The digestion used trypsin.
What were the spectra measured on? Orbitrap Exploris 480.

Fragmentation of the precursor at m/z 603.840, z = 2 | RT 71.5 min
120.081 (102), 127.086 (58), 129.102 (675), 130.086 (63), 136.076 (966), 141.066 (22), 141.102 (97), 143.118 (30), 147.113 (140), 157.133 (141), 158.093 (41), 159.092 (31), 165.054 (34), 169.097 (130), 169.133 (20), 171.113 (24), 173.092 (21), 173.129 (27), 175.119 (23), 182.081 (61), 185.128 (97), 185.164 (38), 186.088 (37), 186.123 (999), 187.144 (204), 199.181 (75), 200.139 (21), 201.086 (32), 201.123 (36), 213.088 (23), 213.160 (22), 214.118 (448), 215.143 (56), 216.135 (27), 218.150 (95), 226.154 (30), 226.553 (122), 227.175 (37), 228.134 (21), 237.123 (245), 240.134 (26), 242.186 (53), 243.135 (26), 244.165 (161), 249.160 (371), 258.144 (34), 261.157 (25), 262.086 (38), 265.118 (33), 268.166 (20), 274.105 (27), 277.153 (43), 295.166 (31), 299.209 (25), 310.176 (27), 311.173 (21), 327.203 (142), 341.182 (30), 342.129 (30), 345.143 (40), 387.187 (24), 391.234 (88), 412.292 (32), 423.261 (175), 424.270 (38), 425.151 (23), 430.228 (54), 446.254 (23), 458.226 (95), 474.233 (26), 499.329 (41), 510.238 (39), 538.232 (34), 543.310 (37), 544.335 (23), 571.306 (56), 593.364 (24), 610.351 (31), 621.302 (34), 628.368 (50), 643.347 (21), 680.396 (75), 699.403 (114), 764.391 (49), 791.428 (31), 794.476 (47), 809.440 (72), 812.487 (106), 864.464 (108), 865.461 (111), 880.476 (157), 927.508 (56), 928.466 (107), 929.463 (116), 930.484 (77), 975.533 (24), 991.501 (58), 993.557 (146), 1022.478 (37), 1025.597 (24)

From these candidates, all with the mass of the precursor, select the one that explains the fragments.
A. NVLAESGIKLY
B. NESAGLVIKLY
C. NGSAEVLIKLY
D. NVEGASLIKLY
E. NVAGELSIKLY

Option A: NVLAESGIKLY. b and y ions matched in the spectrum: 11 for A, 4 for B, 4 for C, 6 for D and 6 for E.

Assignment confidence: firm
Ions assigned:
ion	m/z
y1	182.081
y2	295.166
y3	423.261
y5	593.364
y6	680.396
y7	809.440
y8	880.476
y9	993.557
b2	214.118
b3	327.203
b10	1025.597
y2-H2O	277.153
y7-H2O	791.428
b3-NH3	310.176
a2	186.123
a3	299.209
int SGI-H2O	240.134
int SGI	258.144
int ESG	274.105
int AESG	345.143
int ESGI	387.187
int GIKL	412.292
imm. Y	136.076